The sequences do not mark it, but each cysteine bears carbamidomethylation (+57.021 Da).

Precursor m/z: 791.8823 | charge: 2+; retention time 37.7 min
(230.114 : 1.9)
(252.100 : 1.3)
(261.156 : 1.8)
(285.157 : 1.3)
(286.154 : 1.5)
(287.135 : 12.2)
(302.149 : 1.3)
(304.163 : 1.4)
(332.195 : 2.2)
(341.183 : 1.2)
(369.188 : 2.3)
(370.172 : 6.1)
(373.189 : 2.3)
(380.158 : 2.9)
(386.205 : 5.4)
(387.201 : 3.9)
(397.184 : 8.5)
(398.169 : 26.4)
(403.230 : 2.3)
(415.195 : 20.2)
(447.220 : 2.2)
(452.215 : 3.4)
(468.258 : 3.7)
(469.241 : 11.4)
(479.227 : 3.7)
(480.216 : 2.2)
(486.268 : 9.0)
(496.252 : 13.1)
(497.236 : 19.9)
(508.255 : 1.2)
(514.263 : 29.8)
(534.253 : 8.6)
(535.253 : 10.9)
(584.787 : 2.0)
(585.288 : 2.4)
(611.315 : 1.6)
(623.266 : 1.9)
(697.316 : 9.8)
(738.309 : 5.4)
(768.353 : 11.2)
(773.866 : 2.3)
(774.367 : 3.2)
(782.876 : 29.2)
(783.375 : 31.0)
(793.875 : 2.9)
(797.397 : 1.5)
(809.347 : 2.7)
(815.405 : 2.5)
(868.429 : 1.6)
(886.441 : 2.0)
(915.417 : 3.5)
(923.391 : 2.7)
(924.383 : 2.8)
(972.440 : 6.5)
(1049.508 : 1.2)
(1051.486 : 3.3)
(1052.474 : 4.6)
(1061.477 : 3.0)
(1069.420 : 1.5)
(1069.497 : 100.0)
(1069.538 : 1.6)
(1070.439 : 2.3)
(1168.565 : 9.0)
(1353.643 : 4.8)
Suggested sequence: QTGQVPGFAYSDANK
Assignment confidence: confident, 99%
Alternatives: none found
PTMs: none; Precursor mass error: +4.9 ppm; Backbone bonds with an ion: 12 of 14; Measured neutral mass: 1581.750 Da
Ions assigned:
| m/z | ion |
|---|---|
| 261.16 | y2 |
| 332.20 | y3 |
| 447.22 | y4 |
| 534.25 | y5 |
| 697.32 | y6 |
| 768.35 | y7 |
| 915.42 | y8 |
| 972.44 | y9 |
| 1069.50 | y10 |
| 535.25 | y10 2+ |
| 1168.57 | y11 |
| 584.79 | y11 2+ |
| 1353.64 | y13 |
| 230.11 | b2 |
| 287.14 | b3 |
| 415.20 | b4 |
| 514.26 | b5 |
| 611.32 | b6 |
| 815.41 | b8 |
| 886.44 | b9 |
| 1049.51 | b10 |
| 1051.49 | y10-H2O |
| 1052.47 | y10-NH3 |
| 397.18 | b4-H2O |
| 398.17 | b4-NH3 |
| 496.25 | b5-H2O |
| 497.24 | b5-NH3 |
| 797.40 | b8-H2O |
| 868.43 | b9-H2O |
| 387.20 | a4 |
| 486.27 | a5 |
| 782.88 | precursor-H2O 2+ |
| 285.16 | int. GQV |
| 302.15 | int. PGF |
| 373.19 | int. PGFA |
| 386.21 | int. TGQV |
| 585.29 | y11 2+ iso1 |
| 783.38 | precursor-H2O 2+ iso1 |

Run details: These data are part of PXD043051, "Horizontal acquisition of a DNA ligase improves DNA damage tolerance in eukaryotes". The biological source of the sample is Adineta vaga. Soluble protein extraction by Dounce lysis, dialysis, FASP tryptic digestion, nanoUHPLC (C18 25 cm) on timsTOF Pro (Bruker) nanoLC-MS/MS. Sample details: material: whole animal soluble protein extract. The proteins were cleaved with trypsin. The experiment used timsTOF Pro as its mass spectrometer.